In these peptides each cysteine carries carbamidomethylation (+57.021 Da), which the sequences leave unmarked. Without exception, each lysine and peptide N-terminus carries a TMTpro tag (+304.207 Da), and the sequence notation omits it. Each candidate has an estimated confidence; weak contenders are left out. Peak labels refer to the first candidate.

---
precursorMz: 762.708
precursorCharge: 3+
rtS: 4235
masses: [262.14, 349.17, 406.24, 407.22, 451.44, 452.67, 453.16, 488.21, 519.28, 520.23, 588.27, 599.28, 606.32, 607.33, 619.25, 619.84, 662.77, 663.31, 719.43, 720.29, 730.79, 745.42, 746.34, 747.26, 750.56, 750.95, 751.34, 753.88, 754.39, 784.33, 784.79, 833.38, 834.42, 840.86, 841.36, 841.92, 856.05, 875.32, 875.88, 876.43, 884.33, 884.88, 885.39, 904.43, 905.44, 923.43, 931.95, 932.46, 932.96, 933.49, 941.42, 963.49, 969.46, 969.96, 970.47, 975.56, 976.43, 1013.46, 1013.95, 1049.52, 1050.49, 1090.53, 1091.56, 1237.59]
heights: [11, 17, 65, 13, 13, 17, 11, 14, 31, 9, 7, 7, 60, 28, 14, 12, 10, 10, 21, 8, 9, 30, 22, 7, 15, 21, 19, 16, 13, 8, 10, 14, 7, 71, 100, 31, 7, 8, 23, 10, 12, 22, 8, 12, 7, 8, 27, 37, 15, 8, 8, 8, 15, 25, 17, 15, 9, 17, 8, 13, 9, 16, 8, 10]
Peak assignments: 262.14: y2; 349.17: y3; 406.24: y4 or b1; 519.28: y5; 520.23: y5 iso1; 588.27: y6-H2O; 599.28: y11^2; 606.32: y6; 619.25: b10^2; 663.31: b11^2; 719.43: y7; 784.33: b13^2; 833.38: b6; 834.42: b6 iso1; 841.36: b14^2; 876.43: a7; 884.88: b15^2; 904.43: b7; 905.44: b7 iso1; 931.95: b16-H2O^2 or y19-H2O^2; 969.96: b17^2; 975.56: b8; 976.43: b8 iso1; 1013.46: b18^2; 1049.52: y10; 1050.49: y10 iso1; 1090.53: b9; 1091.56: b9 iso1; 1237.59: b10
Top candidate: TSGGPEAADFSDQLSLGSSR
Est. probability: 0.99
Next best: none found
Modified residues: only the fixed ones; Monoisotopic mass: 2285.1096 Da; Explained intensity: 50%; Backbone bonds with an ion: 11 of 19; Source protein: RNA polymerase II-associated protein 1 (RPAP1, Q9BWH6); Protein's organism: Homo sapiens; Neutral mass: 2285.102 Da; Order not fixed by the main ion series: T1-E6, D12-Q13, L16-G17, S19-R20

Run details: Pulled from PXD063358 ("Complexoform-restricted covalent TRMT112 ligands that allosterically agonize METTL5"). The sample is from Homo sapiens. Experimental condition: strain: Ramos; material: cells; extract: streptavidin enrichment of probe-labelled proteins (protein-directed ABPP); method: TMT multiplex, MS3, Orbitrap; multiplexed conditions: DMSO or competitors FWG-1A, FWG-1B, FWG-2A, FWG-2B (50 µM, 3 h) followed by alkyne probes FWG-3A, FWG-3B, FWG-4A, FWG-4B (10 µM, 1 h); fraction: 05. The proteins had been digested by trypsin. The data were collected using CID fragmentation. Fragments were measured at unit resolution, so match them within 0.5 m/z.